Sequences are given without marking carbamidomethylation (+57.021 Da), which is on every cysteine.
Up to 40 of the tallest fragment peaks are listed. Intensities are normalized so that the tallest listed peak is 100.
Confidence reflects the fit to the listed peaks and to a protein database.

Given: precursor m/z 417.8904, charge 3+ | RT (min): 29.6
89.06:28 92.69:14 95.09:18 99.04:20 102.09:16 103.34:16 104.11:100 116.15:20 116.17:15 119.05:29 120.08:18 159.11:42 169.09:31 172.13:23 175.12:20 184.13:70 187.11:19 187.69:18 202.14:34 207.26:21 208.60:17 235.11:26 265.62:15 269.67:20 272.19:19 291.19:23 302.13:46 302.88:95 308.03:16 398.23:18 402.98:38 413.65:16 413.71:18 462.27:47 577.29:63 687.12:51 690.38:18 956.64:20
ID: SVDFLLDSSLR
How sure: 0.99
Chemical formula: C55H90N14O19 | Monoisotopic mass: 1250.6507 Da | Error: -1.0 ppm | Share of listed intensity explained: 24% | Bond coverage: 6 of 10 | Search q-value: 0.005 | Neutral mass: 1250.649 Da
Assigned peaks:
y1	175.12
y4	462.27
y5	577.29
y6	690.38
b2	187.11
b3	302.13
a2	159.11
F immonium	120.08

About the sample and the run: Sample organism: Mus musculus. Sample conditions: genotype: wild type; treatment: anti-MCCA antibody pull-down. Enzyme used for proteolysis: trypsin. Run on Q Exactive, fragmented with HCD.